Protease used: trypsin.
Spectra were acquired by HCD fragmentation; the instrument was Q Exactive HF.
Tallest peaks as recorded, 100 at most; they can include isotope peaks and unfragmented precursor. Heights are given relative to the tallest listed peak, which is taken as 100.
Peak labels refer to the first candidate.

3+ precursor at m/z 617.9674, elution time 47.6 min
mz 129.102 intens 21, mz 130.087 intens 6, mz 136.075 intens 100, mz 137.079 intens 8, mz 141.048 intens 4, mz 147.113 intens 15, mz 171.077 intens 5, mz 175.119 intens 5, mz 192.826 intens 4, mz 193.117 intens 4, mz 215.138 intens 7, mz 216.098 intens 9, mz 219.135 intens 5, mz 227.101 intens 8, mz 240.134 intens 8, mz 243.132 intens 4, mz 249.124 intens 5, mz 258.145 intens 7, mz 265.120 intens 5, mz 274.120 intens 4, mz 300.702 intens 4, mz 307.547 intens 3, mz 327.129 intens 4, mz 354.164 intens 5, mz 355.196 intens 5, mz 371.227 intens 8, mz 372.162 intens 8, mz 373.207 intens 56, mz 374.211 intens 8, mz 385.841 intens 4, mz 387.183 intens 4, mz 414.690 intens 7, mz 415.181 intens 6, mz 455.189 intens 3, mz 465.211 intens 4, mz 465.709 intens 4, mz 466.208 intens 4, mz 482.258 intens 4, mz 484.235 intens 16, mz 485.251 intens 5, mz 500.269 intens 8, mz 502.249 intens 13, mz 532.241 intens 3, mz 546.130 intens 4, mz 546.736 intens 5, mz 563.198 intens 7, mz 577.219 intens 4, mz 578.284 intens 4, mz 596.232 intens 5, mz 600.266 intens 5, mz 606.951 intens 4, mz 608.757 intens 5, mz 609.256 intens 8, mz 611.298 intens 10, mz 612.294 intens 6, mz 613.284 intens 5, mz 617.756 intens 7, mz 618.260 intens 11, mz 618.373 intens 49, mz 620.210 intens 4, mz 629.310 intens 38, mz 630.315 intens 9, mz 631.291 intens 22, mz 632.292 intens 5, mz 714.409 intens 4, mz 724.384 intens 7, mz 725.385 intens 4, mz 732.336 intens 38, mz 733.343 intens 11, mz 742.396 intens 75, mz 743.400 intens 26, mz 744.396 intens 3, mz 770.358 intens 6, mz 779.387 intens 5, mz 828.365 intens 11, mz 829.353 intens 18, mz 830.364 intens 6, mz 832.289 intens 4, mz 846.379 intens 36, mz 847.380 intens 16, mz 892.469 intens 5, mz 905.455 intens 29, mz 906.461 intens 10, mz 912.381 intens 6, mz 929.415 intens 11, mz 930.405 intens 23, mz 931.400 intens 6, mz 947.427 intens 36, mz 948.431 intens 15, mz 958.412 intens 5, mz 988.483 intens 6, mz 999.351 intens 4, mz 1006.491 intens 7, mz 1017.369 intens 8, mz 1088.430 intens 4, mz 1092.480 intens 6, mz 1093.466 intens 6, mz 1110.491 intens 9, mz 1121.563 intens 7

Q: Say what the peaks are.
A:
m/z 147.113: y1 +K
m/z 373.207: y3 +PE
m/z 502.249: y4 +E
m/z 631.291: y5 +E
m/z 732.336: y6 +T
m/z 846.379: y7 +N
m/z 947.427: y8 +T
m/z 1110.491: y9 +Y
m/z 612.294: y10++ +L
m/z 258.145: b2 +KE
m/z 371.227: b3 +I
m/z 500.269: b4 +E
m/z 629.310: b5 +E
m/z 742.396: b6 +L
m/z 905.455: b7 +Y
m/z 611.298: b10++ +TNT
m/z 129.102: y1-H2O
m/z 130.087: y1-NH3
m/z 355.196: y3-H2O
m/z 484.235: y4-H2O
m/z 613.284: y5-H2O
m/z 828.365: y7-H2O
m/z 829.353: y7-NH3
m/z 414.690: y7-H2O++
m/z 415.181: y7-NH3++
m/z 929.415: y8-H2O
m/z 930.405: y8-NH3
m/z 465.211: y8-H2O++
m/z 1092.480: y9-H2O
m/z 1093.466: y9-NH3
m/z 240.134: b2-H2O
m/z 482.258: b4-H2O
m/z 724.384: b6-H2O
m/z 215.138: internal-EI-CO
m/z 216.098: internal-TN
m/z 227.101: internal-EP
m/z 243.132: internal-EI
m/z 265.120: internal-YT
m/z 136.075: Imm-Y
m/z 137.079: Imm-Y isotope
m/z 374.211: y3 isotope
m/z 465.709: y8-H2O++ isotope
m/z 466.208: y8-H2O++ 2nd isotope
m/z 630.315: b5 isotope
m/z 632.292: y5 isotope
m/z 725.385: b6-H2O isotope
m/z 733.343: y6 isotope
m/z 743.400: b6 isotope
m/z 830.364: y7-NH3 isotope
m/z 847.380: y7 isotope
m/z 906.461: b7 isotope
m/z 931.400: y8-NH3 isotope
m/z 948.431: y8 isotope

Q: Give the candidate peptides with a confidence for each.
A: {"KEIEELYTNTEEPEK": 0.99}

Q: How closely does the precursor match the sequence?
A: Against the calculated m/z of 617.9668, the error is +1.0 ppm.

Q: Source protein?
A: Sucrase-isomaltase, intestinal (Mgam, A0A571BF69, Mus musculus), residues 2265 to 2279.

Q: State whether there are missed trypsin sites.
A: Missed cleavages: 1; C-terminal to K1.